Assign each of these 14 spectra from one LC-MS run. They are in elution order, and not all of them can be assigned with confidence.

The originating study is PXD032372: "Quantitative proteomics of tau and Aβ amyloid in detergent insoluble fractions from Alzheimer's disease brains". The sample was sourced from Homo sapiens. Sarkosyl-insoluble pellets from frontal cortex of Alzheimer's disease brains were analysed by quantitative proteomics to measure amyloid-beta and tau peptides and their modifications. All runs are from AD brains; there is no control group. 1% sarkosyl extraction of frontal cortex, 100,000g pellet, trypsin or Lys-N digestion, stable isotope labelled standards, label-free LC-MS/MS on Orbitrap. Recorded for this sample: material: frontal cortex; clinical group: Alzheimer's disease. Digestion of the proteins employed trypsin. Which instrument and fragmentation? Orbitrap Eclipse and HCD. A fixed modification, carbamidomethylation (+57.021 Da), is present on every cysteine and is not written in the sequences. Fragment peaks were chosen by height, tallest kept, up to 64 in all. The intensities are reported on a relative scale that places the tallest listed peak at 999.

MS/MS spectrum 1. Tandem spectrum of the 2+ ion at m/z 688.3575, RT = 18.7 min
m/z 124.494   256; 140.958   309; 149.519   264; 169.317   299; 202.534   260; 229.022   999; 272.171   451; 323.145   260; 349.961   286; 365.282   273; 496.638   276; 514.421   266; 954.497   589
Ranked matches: {"ANHVPKEEAGAPR": "probable, 90%"}
Species: Homo sapiens
Peak labels:
954.497: y9
272.171: y2
323.145: b3

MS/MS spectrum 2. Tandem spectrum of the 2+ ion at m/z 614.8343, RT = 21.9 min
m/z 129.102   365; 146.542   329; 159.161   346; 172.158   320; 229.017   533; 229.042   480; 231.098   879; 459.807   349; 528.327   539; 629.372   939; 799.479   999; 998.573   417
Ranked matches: {"TEAQGITGARPK": "probable, 90%"}
Species: Homo sapiens
Peak labels:
799.479: y8
629.372: y6
231.098: b2
528.327: y5
998.573: y10
129.102: y1-H2O

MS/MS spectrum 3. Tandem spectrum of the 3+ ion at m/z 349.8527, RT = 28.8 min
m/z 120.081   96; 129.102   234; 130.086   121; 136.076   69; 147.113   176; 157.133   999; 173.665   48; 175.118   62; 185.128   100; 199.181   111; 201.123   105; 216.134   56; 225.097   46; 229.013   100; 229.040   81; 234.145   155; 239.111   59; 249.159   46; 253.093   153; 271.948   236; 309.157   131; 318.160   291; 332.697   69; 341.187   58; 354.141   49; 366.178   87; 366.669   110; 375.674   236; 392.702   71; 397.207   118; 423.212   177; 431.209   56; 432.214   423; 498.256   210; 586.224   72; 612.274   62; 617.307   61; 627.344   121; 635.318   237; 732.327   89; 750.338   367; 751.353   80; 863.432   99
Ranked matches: {"AILDHTYSK": "secure, 99%"}
Species: Homo sapiens
Peak labels:
157.133: a2
432.214: y7++
750.338: y6
318.160: y5++
635.318: y5
375.674: y6++
129.102: y1-H2O
498.256: y4
423.212: y7-H2O++
147.113: y1
234.145: y2
253.093: int DH
309.157: y5-H2O++
130.086: y1-NH3
397.207: y3
366.669: y6-H2O++
185.128: b2
863.432: y7
732.327: y6-H2O
366.178: int LDH
136.076: Y immonium
617.307: y5-H2O
239.111: int HT
216.134: y2-H2O
354.141: int DHT
225.097: int DH-CO

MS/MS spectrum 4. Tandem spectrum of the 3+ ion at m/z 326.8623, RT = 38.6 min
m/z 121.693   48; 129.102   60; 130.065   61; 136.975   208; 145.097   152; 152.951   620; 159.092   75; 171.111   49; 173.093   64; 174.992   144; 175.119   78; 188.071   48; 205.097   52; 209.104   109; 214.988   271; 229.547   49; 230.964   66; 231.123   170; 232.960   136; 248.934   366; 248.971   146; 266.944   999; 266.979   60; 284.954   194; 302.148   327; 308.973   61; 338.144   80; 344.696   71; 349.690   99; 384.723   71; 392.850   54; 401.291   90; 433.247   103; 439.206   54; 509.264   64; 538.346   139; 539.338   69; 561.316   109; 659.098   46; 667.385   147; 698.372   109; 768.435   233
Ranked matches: {"IPTEHLLR": "probable, 90%"}
Species: Homo sapiens
Peak labels:
768.435: y6
667.385: y5
538.346: y4
433.247: y7++
401.291: y3
175.119: y1
384.723: y6++

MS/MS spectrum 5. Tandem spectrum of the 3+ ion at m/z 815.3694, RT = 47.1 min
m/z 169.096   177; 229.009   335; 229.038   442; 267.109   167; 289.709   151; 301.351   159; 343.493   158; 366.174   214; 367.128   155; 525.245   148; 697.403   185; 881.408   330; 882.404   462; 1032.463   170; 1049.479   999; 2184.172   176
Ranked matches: {"EHVPSGQFPDTEAPATSETSNSR": "uncertain, 60%", "something else": "uncertain, 40%"}
Peak labels:
1049.479: y10
882.404: b8
881.408: y8
366.174: b3
169.096: int AP
1032.463: y10-NH3
267.109: b2
525.245: y10++

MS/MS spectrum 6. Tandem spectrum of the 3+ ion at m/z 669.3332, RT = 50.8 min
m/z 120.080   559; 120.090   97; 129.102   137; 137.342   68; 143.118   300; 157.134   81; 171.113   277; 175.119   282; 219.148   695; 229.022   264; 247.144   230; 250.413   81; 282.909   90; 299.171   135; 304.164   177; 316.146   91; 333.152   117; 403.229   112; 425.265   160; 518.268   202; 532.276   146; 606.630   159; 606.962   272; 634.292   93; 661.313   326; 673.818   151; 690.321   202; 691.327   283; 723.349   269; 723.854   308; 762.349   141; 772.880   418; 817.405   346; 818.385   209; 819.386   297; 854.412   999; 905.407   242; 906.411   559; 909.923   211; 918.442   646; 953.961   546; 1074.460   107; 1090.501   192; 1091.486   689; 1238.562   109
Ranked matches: {"VAQYVVREEDGVEEVER": "secure, 99%"}
Species: Homo sapiens
Peak labels:
854.412: y14++
918.442: y15++
953.961: y16++
772.880: y13++
817.405: y7
661.313: y5
723.854: y12++ iso1
143.118: a2
175.119: y1
171.113: b2
723.349: y12++
909.923: y15-NH3++
304.164: y2
673.818: y11++
532.276: y4
299.171: b3
403.229: y3

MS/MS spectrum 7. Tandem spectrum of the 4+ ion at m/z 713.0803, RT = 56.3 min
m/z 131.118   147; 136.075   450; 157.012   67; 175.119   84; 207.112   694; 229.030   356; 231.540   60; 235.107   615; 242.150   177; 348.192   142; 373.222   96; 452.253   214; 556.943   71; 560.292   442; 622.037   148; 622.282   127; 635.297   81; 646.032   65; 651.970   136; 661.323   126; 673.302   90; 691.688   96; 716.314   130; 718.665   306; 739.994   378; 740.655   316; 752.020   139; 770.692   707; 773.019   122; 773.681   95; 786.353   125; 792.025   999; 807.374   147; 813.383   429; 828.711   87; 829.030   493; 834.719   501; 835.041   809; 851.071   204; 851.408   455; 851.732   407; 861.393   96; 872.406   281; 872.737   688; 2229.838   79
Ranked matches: {"AYLQGVAEDRDYM(ox)SDSEVSSTRPTR": "secure, 99%"}
Species: Homo sapiens
Peak labels:
792.025: y21+++
207.112: a2
872.737: y23+++ iso1
235.107: b2
834.719: y22+++
136.075: Y immonium
560.292: y10++
739.994: y19+++
872.406: y23+++
452.253: y8++
242.150: int LQ
807.374: y14-H2O++
348.192: b3
716.314: y18+++
661.323: y12++
773.019: y20+++
373.222: y3
673.302: y17+++
175.119: y1

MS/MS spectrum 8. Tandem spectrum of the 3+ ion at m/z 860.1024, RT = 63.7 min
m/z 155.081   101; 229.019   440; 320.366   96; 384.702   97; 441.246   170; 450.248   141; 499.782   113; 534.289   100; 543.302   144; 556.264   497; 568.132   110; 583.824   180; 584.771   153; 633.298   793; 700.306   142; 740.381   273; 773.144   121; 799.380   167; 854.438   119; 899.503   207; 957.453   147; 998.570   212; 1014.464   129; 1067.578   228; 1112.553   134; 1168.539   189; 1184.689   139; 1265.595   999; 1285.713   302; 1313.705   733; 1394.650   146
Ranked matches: {"LRPGTSSSLVSVEPGPGGTVTTCYR": "probable, 90%"}
Species: Homo sapiens
Peak labels:
1265.595: y12
633.298: y12++
1313.705: b13
556.264: y10++
1285.713: a13
1067.578: b11-H2O
998.570: b10
899.503: b9
1168.539: y11
583.824: b12-H2O++
441.246: b9-H2O++
799.380: y6
584.771: y11++
957.453: y8
1394.650: y13
543.302: b11++
700.306: y5
450.248: b9++
1112.553: b23-NH3++
1014.464: y9
854.438: precursor-NH3+++
499.782: b10++
155.081: int PG
534.289: b11-H2O++
384.702: b8-H2O++

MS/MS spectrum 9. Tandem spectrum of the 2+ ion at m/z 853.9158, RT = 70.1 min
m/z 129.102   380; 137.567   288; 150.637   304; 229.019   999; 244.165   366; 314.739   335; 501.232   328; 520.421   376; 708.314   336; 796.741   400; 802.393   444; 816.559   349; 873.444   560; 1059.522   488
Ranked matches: {"EGSGLGFSVAGGTDVEPK": "probable, 90%"}
Species: Homo sapiens
Peak labels:
873.444: y9
1059.522: y11
802.393: y8
129.102: y1-H2O
244.165: y2
501.232: b6

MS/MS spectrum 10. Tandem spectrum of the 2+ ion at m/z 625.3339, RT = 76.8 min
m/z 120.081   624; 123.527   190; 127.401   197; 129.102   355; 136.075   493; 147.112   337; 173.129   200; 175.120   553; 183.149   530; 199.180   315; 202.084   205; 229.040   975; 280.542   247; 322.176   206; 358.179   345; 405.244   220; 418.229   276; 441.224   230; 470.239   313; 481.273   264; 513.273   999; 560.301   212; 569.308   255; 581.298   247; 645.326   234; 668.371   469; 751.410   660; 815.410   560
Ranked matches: {"(pyro)-QLPIM(ox)VVGEHK": "secure, 99%"}
Species: Homo sapiens
Peak labels:
513.273: y9++
751.410: y7-CH4SO
815.410: y7
668.371: y6
129.102: y1-H2O
358.179: int PIM(ox)
147.112: y1
470.239: y4
418.229: b4-NH3
481.273: y9-CH4SO++
569.308: y5
322.176: b3

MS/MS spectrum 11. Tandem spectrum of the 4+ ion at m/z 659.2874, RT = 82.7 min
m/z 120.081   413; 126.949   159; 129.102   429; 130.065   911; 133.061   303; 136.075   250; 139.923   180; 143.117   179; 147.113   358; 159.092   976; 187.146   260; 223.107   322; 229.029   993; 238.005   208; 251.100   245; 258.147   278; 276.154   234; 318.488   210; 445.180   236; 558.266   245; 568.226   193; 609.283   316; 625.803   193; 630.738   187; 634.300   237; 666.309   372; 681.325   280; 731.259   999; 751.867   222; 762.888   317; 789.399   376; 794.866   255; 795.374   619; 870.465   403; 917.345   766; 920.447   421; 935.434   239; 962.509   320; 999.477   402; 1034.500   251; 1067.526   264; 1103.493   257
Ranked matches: {"KPDCDDWESGLNAM(ox)ECALHLEK": "probable, 90%"}
Species: Homo sapiens
Peak labels:
731.259: b6
159.092: W immonium
917.345: b7
129.102: y1-H2O
870.465: y7
999.477: y8
666.309: y11++
147.113: y1
609.283: y10++
258.147: y2-H2O
794.866: y14++
276.154: y2

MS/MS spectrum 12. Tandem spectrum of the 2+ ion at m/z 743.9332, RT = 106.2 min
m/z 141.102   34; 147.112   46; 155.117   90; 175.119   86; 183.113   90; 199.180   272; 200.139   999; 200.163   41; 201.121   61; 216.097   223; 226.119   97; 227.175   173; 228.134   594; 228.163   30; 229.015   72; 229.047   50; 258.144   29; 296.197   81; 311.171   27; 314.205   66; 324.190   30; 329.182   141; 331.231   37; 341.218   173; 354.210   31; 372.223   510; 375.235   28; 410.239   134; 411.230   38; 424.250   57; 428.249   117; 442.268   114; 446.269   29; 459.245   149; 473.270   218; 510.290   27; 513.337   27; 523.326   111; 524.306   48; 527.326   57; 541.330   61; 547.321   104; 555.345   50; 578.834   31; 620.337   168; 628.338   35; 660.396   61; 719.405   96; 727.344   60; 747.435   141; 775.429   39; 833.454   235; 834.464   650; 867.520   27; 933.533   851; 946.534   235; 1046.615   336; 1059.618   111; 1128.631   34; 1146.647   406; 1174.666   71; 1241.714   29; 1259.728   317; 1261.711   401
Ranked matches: {"NIISLLNVFTPQK": "secure, 99%"}
Peak labels:
200.139: a2
228.134: b2
372.223: y3
1146.647: y10
1259.728: y11
833.454: y7
946.534: y8
473.270: y4
341.218: b3
620.337: y5
410.239: b4-H2O
428.249: b4
523.326: b5-H2O
1059.618: y9
226.119: int PQ
719.405: y6
183.113: int IS-H2O
541.330: b5
201.121: int IS
524.306: b5-NH3
147.112: y1
1128.631: y10-H2O
354.210: y3-H2O
324.190: b3-NH3
1241.714: y11-H2O
258.144: y2-NH3
513.337: a5
867.520: b8
Probably mixed in: LISQIVSSITASLR, 2+, precursor 744.44. Ions: y1 175.119, b2 227.175, b3 314.205, y3 375.235, b4 442.268, y4 446.269, y5 547.321, b5 555.345, y7 747.435, y8 834.464, y9 933.533, y10 1046.615, y12 1261.711

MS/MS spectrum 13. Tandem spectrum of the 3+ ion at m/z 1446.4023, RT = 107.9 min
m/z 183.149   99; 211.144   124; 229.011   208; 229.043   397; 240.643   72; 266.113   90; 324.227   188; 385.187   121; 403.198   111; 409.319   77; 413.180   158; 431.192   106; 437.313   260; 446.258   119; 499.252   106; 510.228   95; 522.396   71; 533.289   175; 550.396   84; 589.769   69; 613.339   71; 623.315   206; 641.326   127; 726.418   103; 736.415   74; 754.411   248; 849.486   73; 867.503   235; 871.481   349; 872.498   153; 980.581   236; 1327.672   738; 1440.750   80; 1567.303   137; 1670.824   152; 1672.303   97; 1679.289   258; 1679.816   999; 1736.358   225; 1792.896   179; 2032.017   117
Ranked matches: {"EGPFPLILLPQFGGYWIEGTNHEITSIPETEPLQSPTTK": "probable, 90%"}
Species: Homo sapiens
Peak labels:
1327.672: y12
871.481: y8
437.313: int PLIL
1679.289: y30++
754.411: b7
980.581: b9
867.503: b8
623.315: b6-H2O
324.227: int PLI
533.289: y5
413.180: b4-H2O
1670.824: y30-NH3++
641.326: b6
211.144: int PL
446.258: y4
403.198: a4
431.192: b4
726.418: a7
183.149: int PL-CO
510.228: b5-H2O
266.113: b3-H2O
550.396: int PLILL
1440.750: y13
849.486: b8-H2O

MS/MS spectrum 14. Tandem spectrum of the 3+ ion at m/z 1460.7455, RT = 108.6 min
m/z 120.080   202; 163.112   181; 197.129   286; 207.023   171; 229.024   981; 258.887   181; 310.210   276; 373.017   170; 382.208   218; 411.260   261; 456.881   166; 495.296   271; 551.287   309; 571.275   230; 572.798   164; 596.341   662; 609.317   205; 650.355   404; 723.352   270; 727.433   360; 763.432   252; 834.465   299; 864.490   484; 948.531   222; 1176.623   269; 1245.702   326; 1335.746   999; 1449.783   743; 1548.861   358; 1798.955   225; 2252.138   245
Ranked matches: {"GQPVLTPPDQLVIANIDQSDFEGFSYVNPQFVHPILQSAV": "probable, 90%"}
Species: Homo sapiens
Peak labels:
1335.746: y12
1449.783: y13
596.341: b6
864.490: y8
650.355: int PPDQLV
727.433: y7
1548.861: y14
1245.702: b12
551.287: int PPDQL
197.129: int PV
495.296: b5
411.260: int PVLT
1798.955: y16
382.208: b4
609.317: int PQFVH
120.080: F immonium